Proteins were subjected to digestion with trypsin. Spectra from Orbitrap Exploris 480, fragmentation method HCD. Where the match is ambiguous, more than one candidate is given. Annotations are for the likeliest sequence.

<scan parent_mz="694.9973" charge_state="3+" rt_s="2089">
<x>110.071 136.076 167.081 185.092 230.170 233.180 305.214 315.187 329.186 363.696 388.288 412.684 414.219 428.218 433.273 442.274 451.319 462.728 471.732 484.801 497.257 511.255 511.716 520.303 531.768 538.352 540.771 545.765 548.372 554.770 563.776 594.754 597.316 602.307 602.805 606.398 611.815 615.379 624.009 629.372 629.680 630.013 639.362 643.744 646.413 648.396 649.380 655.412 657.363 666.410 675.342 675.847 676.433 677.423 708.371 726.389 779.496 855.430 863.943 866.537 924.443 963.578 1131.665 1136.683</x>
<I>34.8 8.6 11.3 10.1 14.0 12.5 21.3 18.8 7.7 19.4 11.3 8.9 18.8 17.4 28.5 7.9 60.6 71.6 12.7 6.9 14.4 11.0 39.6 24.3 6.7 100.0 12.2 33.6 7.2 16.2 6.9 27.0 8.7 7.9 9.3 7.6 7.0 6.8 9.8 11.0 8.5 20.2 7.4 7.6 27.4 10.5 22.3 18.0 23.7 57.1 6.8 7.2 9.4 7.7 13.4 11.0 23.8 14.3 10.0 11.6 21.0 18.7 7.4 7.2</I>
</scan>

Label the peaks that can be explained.
451.319: y1+ +K(+304.21), 538.352: y2+ +S, 666.410: y3+ +Q, 779.496: y4+ +L, 963.578: y6+ +PS, 433.273: b1+ +(+304.21)-Q, 520.303: b2+ +S, 657.363: b3+ +H, 329.186: b3++, 412.684: b4++ +S(+79.97), 648.396: y3-H2O+, 649.380: y3-NH3+, 726.389: b4-H3PO4+, 363.696: b4-H3PO4++, 855.430: b5-H3PO4+, 428.218: b5-H3PO4++, 511.716: b6-H3PO4++, 643.744: b8-H2O++, 629.372: a3+, 167.081: int. PS-H2O, 185.092: int. PS, 110.071: immonium H, 305.214: cleaved tag

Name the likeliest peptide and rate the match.
(+304.21)-QSHS(+79.97)ES(+79.97)PSLQSK(+304.21) - 0.99

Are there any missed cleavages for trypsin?
None were missed.

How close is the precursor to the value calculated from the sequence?
The m/z calculates to 694.9966, so the error is +0.9 ppm.